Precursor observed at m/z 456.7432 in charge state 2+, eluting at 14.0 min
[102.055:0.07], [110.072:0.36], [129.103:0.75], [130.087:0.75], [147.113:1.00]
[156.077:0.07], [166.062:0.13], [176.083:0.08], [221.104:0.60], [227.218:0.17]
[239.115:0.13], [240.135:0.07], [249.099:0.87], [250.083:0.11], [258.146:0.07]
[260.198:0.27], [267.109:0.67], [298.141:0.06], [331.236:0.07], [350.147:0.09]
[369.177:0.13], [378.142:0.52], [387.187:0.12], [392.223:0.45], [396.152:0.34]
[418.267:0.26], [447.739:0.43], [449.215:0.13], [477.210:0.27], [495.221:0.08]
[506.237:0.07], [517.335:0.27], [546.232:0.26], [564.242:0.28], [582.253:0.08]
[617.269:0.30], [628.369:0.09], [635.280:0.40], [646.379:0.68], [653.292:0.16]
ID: EHEVSALK
Chance of being right: 99%
Modifications: none
Elemental formula: C39H65N11O14
Theoretical neutral mass: 911.4712 Da
Intensity explained: 81%
Protein: Sarcolemma associated protein b isoform X1 (slmapb, A0A8M2B8Z6)
Residues: 134-141
Species: Danio rerio
Residues whose order the peaks leave open: none
Peak labels: 102.055 a1; 110.072 Imm-H; 129.103 y1-H2O; 130.087 y1-NH3; 147.113 y1; 239.115 a2; 240.135 internal VSA-H2O; 249.099 b2-H2O; 258.146 internal VSA; 260.198 y2; 267.109 b2; 331.236 y3; 378.142 b3-H2O; 387.187 internal EVSA; 392.223 y7^2+; 396.152 b3; 418.267 y4; 447.739 precursor-H2O^2+; 477.210 b4-H2O; 495.221 b4; 517.335 y5; 564.242 b5-H2O; 582.253 b5; 628.369 y6-H2O; 635.280 b6-H2O; 646.379 y6; 653.292 b6

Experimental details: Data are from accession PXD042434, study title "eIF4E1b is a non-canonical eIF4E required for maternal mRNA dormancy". Organism(s): Danio rerio. Enzymatic digestion was performed using trypsin. Fragmentation: HCD.